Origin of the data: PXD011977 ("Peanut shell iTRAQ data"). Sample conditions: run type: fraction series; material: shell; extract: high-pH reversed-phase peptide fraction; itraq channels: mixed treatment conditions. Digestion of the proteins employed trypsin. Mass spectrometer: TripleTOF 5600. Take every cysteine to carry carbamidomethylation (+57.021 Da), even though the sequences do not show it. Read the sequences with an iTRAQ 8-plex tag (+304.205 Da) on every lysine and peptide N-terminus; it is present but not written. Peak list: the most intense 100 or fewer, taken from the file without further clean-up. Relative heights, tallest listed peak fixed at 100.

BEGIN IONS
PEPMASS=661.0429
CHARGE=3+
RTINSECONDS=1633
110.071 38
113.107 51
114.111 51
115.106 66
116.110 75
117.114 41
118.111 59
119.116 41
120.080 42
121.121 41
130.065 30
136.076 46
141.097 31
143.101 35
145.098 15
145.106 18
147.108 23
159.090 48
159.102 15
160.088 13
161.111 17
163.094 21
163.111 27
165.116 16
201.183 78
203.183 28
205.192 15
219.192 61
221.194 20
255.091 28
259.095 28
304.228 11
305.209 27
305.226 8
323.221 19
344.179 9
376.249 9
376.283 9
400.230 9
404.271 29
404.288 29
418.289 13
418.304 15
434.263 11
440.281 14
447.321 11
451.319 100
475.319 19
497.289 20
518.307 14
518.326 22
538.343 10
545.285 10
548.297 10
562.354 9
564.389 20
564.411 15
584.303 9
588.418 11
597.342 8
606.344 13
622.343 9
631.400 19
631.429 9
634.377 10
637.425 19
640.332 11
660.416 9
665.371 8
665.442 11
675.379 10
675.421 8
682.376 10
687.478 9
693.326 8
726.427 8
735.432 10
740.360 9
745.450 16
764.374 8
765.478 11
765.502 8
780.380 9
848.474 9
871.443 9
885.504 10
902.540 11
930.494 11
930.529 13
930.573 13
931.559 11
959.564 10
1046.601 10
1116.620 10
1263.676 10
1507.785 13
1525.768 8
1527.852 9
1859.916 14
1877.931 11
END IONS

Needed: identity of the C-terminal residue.
Lysine, symbol K.

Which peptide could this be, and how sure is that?
  VNINANWVESVK [90%]

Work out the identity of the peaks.
451.319 [y1 +K] | 637.425 [y3 +SV] | 404.288 [b1 +V] | 518.326 [b2 +N] | 631.400 [b3 +I] | 745.450 [b4 +N] | 930.529 [b6 +AN] | 1116.620 [b7 +W] | 376.283 [a1] | 902.540 [a6] | 159.090 [imm. W] | 113.107 [reporter] | 114.111 [reporter] | 115.106 [reporter] | 116.110 [reporter] | 117.114 [reporter] | 118.111 [reporter] | 119.116 [reporter] | 121.121 [reporter]

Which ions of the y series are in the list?
y1 and y3.